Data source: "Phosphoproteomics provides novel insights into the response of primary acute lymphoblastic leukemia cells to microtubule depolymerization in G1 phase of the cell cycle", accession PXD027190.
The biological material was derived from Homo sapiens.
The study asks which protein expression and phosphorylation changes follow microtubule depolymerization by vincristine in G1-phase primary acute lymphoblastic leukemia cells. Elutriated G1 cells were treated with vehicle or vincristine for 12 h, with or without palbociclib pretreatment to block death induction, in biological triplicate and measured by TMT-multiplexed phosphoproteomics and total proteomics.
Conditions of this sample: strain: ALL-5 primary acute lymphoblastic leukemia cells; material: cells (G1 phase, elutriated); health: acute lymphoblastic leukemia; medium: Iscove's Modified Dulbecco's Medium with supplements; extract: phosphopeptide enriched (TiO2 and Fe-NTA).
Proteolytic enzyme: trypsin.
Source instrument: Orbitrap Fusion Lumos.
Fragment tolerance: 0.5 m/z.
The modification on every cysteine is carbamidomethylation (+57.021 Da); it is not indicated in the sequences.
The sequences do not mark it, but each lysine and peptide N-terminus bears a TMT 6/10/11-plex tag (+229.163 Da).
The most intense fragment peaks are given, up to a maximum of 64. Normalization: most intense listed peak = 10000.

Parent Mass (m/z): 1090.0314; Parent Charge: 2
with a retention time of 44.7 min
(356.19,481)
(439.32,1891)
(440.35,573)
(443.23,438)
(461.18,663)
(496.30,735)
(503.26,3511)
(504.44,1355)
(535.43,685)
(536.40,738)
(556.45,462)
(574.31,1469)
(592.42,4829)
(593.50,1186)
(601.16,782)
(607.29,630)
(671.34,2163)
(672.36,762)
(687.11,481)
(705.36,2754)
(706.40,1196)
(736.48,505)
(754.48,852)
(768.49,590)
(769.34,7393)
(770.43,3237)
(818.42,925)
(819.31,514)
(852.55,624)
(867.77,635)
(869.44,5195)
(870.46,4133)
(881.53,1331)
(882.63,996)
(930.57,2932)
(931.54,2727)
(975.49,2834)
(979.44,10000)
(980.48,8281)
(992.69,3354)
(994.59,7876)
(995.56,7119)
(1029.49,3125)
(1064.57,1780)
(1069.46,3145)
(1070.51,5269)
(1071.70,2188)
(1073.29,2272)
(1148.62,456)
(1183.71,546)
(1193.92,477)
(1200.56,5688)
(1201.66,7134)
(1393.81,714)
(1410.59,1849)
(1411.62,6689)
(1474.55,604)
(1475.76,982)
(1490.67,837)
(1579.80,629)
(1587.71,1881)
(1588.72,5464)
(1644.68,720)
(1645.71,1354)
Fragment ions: 979.44 -> b(7)+, 994.59 -> b(8)-H3PO4+, 769.34 -> b(5)+, 1200.56 -> y(13)+, 592.42 -> y(7)+, 503.26 -> b(3)-H3PO4+, 770.43 -> b(5)+ isotope, 705.36 -> y(8)+, 671.34 -> b(5)-H3PO4+, 1587.71 -> b(13)+, 1410.59 -> y(15)+, 1064.57 -> a(8)+, 574.31 -> y(7)-H2O+, 504.44 -> b(3)-H3PO4+ isotope, 881.53 -> b(7)-H3PO4+, 706.40 -> y(8)+ isotope, 593.50 -> y(7)+ isotope, 818.42 -> y(9)+, 601.16 -> b(3)+, 672.36 -> b(5)-H3PO4+ isotope, 461.18 -> y(5)-NH3+, 768.49 -> b(6)-H3PO4+, 819.31 -> y(9)+ isotope, 1148.62 -> b(10)-H3PO4+
Ranking:
1) M(ox)GS(ph)PAPLLPGDLLGGGSDSI, 99%
PTMs: oxidation on M1 and phosphorylation on S3
Monoisotopic mass: 2178.0482 Da
Error: +0.0 ppm
Backbone bonds with an ion: 6 of 19
Protein's organism: Homo sapiens
Measured neutral mass: 2178.048 Da